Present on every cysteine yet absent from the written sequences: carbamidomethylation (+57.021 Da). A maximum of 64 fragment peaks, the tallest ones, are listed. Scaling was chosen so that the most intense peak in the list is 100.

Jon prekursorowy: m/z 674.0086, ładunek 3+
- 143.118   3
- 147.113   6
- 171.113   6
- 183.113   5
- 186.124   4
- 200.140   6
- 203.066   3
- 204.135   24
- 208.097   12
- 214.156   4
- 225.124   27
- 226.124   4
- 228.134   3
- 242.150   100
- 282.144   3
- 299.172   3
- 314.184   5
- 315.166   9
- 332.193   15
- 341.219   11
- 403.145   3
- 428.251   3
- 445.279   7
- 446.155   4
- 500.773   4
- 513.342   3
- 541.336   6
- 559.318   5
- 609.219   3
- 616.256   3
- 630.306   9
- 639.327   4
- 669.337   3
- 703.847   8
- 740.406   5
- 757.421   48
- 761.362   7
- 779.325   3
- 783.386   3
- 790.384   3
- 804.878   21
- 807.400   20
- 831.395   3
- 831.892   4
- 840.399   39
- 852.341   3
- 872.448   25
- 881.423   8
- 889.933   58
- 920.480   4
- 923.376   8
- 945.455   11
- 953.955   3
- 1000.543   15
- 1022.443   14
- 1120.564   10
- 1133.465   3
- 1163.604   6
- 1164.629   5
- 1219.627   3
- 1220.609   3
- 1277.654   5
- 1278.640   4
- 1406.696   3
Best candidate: LQVASDENYKDPTNLQGK - 99%
Modified residues: none | Chemical formula: C86H138N24O32 | Error: +6.5 ppm | Share of listed intensity explained: 79% | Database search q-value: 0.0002 | Protein: Spectrin alpha chain, non-erythrocytic 1 (Sptan1, P16546) | Location: 64-81 | Stretches of unproven order: P12-T13
Ions assigned: 143.118 = internal-VA-CO | 147.113 = y1 | 171.113 = internal-VA | 186.124 = y2-H2O | 200.140 = internal-QV-CO | 203.066 = internal-SD | 204.135 = y2 | 214.156 = a2 | 225.124 = b2-NH3 | 226.124 = b2-NH3 isotope | 228.134 = internal-QV | 242.150 = b2 | 299.172 = internal-QVA | 314.184 = y3-H2O | 315.166 = y3-NH3 | 332.193 = y3 | 341.219 = b3 | 403.145 = internal-ASDE | 428.251 = y4-NH3 | 445.279 = y4 | 446.155 = internal-SDEN | 500.773 = y9 2+ | 559.318 = y5 | 639.327 = y11 2+ | 703.847 = y12 2+ | 757.421 = y7 | 761.362 = y13 2+ | 804.878 = y14 2+ | 831.395 = y15-H2O 2+ | 831.892 = y15-NH3 2+ | 840.399 = y15 2+ | 872.448 = y8 | 881.423 = y16-NH3 2+ | 889.933 = y16 2+ | 945.455 = y17-NH3 2+ | 953.955 = y17 2+ | 1000.543 = y9 | 1163.604 = y10 | 1277.654 = y11 | 1406.696 = y12

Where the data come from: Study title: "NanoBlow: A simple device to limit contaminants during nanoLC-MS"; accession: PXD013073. Biological source: Mus musculus. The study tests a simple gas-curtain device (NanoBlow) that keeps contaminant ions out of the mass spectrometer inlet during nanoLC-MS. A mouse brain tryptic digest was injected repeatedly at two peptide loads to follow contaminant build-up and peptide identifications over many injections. The sample: material: brain tryptic digest; dose: 500 ng peptide injected. Cleaved with trypsin. For these measurements the instrument was Q Exactive and fragmentation was done by HCD.